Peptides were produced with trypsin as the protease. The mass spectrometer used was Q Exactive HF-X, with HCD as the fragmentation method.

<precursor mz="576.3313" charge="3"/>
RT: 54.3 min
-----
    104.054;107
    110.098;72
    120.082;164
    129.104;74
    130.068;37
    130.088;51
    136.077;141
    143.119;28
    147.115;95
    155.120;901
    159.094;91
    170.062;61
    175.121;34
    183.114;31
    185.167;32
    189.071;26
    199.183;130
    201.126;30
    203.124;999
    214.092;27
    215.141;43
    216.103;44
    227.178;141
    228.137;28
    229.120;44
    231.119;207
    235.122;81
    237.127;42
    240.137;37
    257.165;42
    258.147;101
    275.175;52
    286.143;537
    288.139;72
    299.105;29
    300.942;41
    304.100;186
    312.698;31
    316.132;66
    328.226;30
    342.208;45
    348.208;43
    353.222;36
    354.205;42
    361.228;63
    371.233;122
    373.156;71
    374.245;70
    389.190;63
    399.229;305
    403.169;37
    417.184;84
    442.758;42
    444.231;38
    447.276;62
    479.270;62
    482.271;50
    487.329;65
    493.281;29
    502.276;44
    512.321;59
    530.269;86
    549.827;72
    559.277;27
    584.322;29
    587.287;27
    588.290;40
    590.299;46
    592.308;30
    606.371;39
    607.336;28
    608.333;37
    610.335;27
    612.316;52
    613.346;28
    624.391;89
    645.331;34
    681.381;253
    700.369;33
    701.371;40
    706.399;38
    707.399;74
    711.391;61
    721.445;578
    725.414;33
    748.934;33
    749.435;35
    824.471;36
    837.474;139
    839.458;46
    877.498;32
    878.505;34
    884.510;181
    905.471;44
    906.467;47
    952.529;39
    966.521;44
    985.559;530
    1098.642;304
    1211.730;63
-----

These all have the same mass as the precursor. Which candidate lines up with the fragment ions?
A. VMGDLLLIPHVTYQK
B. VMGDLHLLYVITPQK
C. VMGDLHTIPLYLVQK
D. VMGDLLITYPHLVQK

VMGDLLITYPHLVQK, labeled D. Ion types: b and y; matched: 12 for A, 8 for B, 10 for C and 20 for D.

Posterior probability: 0.99
Assignments: y1+ +K 147.115, y2+ +Q 275.175, y3+ +V 374.245, y4+ +L 487.329, y5+ +H 624.391, y5++ 312.698, y6+ +P 721.445, y6++ 361.228, y7+ +Y 884.510, y7++ 442.758, y8+ +T 985.559, y8++ 493.281, y9+ +I 1098.642, y9++ 549.827, y10+ +L 1211.730, y10++ 606.371, y13++ +GDL 748.934, b2+ +VM 231.119, b3+ +G 288.139, b4+ +D 403.169, y1-H2O+ 129.104, y1-NH3+ 130.088, y2-H2O+ 257.165, y2-NH3+ 258.147, a2+ 203.124, internal-MG 189.071, internal-LL-CO 199.183, internal-DL-CO 201.126, internal-IT 215.141, internal-LL 227.178, internal-VQ 228.137, internal-DL 229.120, internal-PH 235.122, internal-GDL 286.143, internal-MGD 304.100, internal-LIT 328.226, internal-DLL 342.208, internal-PHL 348.208, internal-GDLL 399.229, internal-MGDL 417.184, internal-PHLV 447.276, Imm-M 104.054, Imm-Y 136.077, y13++ iso1 749.435
Likely co-fragmented peptide: WEGVPFYVR [z=2] - y1+ 175.121, b2+ 316.132, b3+ 373.156, y5+ 681.381, y7+ 837.474, y8+ 966.521